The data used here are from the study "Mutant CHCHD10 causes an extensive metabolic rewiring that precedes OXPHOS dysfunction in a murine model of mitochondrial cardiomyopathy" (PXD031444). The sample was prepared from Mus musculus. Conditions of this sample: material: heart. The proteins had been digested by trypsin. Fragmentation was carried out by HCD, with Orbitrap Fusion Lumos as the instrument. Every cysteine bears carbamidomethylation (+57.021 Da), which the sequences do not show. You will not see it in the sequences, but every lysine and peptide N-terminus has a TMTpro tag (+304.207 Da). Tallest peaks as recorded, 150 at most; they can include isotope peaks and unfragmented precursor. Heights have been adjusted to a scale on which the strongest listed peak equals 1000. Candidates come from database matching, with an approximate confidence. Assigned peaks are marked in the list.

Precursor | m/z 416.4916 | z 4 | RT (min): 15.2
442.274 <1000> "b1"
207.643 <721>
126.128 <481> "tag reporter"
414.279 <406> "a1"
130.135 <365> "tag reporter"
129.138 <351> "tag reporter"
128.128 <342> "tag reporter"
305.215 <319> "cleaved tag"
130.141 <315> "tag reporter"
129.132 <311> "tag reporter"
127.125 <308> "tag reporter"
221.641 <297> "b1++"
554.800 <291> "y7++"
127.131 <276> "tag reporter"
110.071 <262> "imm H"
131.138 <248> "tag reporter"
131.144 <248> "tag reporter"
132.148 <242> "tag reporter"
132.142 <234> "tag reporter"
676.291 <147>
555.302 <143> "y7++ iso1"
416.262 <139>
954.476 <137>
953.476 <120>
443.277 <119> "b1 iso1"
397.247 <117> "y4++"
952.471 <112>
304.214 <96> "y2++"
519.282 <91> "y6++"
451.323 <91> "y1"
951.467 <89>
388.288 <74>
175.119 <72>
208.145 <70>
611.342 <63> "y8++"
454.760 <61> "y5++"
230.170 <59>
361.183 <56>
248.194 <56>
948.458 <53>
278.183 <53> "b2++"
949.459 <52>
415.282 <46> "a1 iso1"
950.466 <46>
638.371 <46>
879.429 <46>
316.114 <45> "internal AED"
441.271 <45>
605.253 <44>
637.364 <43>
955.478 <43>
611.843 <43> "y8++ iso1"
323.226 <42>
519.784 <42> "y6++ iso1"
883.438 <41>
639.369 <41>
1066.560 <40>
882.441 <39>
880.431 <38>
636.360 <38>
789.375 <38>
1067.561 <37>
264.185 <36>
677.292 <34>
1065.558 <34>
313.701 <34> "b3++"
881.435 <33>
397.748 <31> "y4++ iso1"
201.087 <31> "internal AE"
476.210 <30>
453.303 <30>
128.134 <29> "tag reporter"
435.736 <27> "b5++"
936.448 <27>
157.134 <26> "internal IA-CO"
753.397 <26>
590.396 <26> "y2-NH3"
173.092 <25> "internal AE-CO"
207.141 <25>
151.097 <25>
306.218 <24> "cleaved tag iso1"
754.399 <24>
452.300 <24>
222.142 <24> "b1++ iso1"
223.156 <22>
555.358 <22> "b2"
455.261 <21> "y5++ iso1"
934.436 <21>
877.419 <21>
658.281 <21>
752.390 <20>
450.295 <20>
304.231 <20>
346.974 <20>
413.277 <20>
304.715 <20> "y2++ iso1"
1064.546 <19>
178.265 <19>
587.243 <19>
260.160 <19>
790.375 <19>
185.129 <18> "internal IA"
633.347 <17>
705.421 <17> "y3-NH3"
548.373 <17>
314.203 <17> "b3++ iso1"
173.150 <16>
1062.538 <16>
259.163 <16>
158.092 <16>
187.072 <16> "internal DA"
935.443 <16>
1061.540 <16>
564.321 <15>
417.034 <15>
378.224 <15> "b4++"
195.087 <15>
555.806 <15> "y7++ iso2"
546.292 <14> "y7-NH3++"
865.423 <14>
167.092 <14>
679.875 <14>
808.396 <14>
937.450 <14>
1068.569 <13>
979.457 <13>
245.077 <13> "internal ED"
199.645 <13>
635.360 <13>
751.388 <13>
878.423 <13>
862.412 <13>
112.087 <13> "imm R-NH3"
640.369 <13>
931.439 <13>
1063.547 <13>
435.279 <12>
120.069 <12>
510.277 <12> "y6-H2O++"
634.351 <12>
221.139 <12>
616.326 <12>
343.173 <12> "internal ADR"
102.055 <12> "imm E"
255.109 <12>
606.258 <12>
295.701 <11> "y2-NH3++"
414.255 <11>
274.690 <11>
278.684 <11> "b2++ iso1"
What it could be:
1) HIAEDADRK (secure)
Modifications: only the fixed ones
Molecular formula: C59[13C]14H121N17[15N]4O22
Theoretical neutral mass: 1661.9346 Da
Precursor error: +1.6 ppm
Matched intensity: 68%
Bond coverage: 7 of 8
Protein: Tropomyosin alpha-1 chain (Tpm1, P58771)
Location: 153-161
Order not shown by the fragments: A6-D7